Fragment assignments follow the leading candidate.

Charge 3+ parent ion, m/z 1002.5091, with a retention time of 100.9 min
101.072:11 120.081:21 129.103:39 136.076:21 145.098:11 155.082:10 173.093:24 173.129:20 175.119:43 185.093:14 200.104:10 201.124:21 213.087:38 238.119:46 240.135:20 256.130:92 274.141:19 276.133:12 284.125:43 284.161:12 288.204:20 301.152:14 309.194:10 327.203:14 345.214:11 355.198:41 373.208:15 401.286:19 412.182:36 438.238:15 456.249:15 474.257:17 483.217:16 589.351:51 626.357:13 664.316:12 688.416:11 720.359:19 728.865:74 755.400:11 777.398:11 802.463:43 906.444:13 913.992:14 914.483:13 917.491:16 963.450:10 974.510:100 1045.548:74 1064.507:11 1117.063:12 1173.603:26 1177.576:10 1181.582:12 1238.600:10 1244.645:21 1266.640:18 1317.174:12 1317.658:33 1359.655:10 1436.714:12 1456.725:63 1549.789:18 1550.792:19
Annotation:
* 101.072 = immonium Q
* 120.081 = immonium F
* 145.098 = a(2)
* 155.082 = b(2)-H2O
* 173.093 = b(2)
* 173.129 = internal-TV-CO
* 175.119 = y(1)
* 185.093 = internal-PD-CO
* 200.104 = internal-AQ
* 201.124 = internal-TV
* 213.087 = internal-PD
* 256.130 = b(3)-H2O
* 274.141 = b(3)
* 276.133 = internal-FQ
* 284.125 = internal-PDA
* 288.204 = y(2)
* 345.214 = a(4)
* 355.198 = b(4)-H2O
* 373.208 = b(4)
* 401.286 = y(3)
* 412.182 = internal-PDAQ
* 456.249 = b(5)-H2O
* 474.257 = b(5)
* 483.217 = internal-PDAQA
* 589.351 = y(5)
* 626.357 = b(7)-H2O
* 688.416 = y(6)
* 720.359 = y(14)-NH3++
* 728.865 = y(14)++
* 755.400 = b(8)-H2O
* 802.463 = y(7)
* 917.491 = y(8)
* 974.510 = y(9)
* 1045.548 = y(10)
* 1117.063 = y(20)++
* 1173.603 = y(11)
* 1181.582 = y(21)++
* 1244.645 = y(12)
* 1266.640 = y(23)++
* 1436.714 = b(13)
* 1456.725 = y(14)
* 1549.789 = b(14)
* 1550.792 = b(14) M+1
Likeliest peptide: ATTVTGLEMFQKELPDAQAGDNVGMLLR - very strong
Theoretical neutral mass: 3004.4998 Da
Intensity explained: 77%
Bonds covered: 19 of 27
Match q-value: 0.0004
Stretches of unproven order: A1-T2, G6-L7, M9-E13, P15-D16, G24-M25

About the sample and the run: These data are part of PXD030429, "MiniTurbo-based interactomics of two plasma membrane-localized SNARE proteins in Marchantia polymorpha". The biological source of the sample is Marchantia polymorpha. Digestion of the proteins employed trypsin. Fragmentation by HCD; spectra measured on Q Exactive.